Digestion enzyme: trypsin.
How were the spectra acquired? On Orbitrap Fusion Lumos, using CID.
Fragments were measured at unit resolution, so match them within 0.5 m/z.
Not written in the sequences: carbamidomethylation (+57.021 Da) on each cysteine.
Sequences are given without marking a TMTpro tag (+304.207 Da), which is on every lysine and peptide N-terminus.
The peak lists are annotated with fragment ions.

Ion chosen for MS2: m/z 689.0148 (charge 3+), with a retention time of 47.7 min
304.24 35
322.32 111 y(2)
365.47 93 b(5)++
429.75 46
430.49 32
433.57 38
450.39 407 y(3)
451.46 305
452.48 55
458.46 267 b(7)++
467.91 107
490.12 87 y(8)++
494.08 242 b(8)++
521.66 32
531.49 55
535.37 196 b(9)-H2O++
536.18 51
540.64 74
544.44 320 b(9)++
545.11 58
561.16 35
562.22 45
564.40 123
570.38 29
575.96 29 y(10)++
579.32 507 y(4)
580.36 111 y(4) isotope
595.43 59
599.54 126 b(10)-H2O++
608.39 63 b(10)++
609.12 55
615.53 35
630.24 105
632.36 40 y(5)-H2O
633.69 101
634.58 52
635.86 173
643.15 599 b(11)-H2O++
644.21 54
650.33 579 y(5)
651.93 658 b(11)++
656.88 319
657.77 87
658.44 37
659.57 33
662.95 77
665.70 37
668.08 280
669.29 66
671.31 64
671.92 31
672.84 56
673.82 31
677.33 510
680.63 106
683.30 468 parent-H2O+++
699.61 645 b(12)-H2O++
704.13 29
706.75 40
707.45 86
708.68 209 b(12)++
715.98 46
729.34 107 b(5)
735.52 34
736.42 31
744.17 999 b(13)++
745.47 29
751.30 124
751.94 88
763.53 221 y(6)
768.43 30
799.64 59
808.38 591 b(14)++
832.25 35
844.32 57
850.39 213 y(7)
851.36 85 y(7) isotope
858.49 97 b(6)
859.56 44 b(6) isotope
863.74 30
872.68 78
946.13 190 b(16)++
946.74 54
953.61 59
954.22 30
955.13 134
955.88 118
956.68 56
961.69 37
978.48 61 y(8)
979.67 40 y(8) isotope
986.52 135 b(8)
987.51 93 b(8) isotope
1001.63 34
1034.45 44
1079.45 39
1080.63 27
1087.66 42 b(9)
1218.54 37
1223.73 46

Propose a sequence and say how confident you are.
* PGGNVEGATQSLAEQM(+15.99)R (prob. 99%)

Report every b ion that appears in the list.
b5, b6, b7, b8, b9, b10, b11, b12, b13, b14 and b16.

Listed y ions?
y2, y3, y4, y5, y6, y7, y8 and y10.

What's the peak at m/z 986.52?
m/z 986.52, ion b(8), the first 8 residues (PGGNVEGA), charge 1+.